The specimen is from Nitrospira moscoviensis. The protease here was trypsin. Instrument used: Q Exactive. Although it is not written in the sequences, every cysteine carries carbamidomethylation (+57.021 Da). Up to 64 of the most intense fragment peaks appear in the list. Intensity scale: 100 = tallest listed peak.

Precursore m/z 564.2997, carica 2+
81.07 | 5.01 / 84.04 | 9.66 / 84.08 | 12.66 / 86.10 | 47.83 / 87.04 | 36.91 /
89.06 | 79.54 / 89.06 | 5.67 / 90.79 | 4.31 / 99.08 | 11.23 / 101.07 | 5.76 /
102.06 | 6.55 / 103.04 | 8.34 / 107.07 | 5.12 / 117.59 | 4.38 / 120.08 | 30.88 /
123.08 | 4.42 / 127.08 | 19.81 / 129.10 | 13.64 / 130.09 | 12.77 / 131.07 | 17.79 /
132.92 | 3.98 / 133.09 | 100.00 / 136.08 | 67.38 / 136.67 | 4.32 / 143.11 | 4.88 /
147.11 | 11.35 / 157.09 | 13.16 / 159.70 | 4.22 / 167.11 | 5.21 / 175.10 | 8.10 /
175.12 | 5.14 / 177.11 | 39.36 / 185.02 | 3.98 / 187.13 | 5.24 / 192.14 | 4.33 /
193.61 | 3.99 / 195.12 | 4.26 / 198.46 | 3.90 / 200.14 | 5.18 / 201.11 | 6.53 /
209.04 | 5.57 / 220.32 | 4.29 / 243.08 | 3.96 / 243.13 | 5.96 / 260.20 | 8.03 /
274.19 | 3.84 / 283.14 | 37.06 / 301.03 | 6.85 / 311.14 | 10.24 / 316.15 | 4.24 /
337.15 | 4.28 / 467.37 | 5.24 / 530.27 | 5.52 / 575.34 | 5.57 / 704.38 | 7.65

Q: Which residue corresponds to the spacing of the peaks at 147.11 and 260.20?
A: With a residue mass of 113.08, leucine or isoleucine (L/I) matches the gap of 113.09.

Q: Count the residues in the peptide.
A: Residue count: 9.

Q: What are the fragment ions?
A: y1 +K = 147.11 | y2 +L = 260.20 | y5 +SDL = 575.34 | y6 +E = 704.38 | b2 +YF = 311.14 | y1-H2O = 129.10 | y1-NH3 = 130.09 | a2 = 283.14 | SDL internal = 316.15 | immonium E-H2O = 84.04 | immonium K-NH3 = 84.08 | immonium L/I = 86.10 | immonium E = 102.06 | immonium F = 120.08 | immonium Y = 136.08

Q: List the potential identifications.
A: YFLESDLLK
Posterior probability: 0.98

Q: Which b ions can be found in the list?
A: b2.

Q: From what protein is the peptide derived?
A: Uncharacterized protein (NITMOv2_4591, A0A0K2GJ39), residues 538 to 546.

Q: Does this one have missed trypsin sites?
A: It has none.